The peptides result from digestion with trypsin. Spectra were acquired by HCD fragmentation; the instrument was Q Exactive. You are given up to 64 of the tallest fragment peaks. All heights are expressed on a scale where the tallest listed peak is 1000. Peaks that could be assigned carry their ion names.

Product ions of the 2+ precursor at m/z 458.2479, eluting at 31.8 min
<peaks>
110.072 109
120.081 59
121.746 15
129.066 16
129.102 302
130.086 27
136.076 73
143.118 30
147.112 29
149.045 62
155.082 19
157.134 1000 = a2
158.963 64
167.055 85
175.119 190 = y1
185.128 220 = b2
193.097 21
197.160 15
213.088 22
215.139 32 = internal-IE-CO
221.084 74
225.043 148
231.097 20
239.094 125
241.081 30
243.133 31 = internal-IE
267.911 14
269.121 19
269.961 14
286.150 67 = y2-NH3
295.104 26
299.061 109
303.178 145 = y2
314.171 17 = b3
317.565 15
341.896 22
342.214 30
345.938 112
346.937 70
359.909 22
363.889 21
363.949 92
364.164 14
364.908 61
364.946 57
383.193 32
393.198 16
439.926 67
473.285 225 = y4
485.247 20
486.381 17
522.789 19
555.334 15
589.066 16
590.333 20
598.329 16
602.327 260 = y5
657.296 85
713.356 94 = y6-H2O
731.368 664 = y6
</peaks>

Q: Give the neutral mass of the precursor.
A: Using (m/z − 1.00728) × 2, the mass is 914.481 Da.

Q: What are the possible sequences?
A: AIEEGIQR
Confidence: very high

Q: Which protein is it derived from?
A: Long-chain-fatty-acid--CoA ligase ACSBG1 (ACSBG1, A0ABI7Z3X1), residues 728 to 735.